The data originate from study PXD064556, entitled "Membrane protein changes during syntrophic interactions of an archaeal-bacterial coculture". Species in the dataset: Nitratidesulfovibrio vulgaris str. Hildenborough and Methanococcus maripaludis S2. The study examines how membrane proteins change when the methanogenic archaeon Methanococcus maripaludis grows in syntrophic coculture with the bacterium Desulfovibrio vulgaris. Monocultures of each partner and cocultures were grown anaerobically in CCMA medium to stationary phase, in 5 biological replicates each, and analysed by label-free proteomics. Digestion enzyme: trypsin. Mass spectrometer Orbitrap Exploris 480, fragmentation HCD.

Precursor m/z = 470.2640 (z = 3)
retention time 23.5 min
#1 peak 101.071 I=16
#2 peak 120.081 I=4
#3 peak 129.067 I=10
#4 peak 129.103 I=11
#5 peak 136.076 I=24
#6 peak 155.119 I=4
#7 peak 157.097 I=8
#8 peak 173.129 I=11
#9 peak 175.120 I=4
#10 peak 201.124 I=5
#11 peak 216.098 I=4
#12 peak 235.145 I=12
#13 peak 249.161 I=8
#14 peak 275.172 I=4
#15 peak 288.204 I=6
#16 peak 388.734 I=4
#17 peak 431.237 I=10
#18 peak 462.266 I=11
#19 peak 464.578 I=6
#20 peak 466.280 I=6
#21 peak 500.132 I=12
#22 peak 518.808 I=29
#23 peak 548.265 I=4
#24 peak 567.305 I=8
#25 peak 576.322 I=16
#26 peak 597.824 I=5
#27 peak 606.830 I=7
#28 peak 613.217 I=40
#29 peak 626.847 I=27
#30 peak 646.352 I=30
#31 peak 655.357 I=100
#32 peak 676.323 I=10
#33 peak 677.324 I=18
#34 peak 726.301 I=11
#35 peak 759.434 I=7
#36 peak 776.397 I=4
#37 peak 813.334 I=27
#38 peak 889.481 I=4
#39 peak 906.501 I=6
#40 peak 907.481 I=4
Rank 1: VGTDIFGPRPPRP, probability 99%
Molecular formula: C64H101N19O17
Error: +5.6 ppm
Cleavages seen: 7 of 12
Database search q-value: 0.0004
Protein match: Pyridoxal phosphate homeostasis protein (DVU_0051, Q72G12)
Location: 225-237
Organism: Nitratidesulfovibrio vulgaris
Peak identities: 120.081 (immonium F), 129.103 (a2), 157.097 (b2), 388.734 (y7(2+)), 462.266 (y8(2+)), 466.280 (y4), 518.808 (y9(2+)), 576.322 (y10(2+)), 626.847 (y11(2+)), 646.352 (y12-18(2+)), 655.357 (y12(2+)), 759.434 (y7-17), 906.501 (y8-17)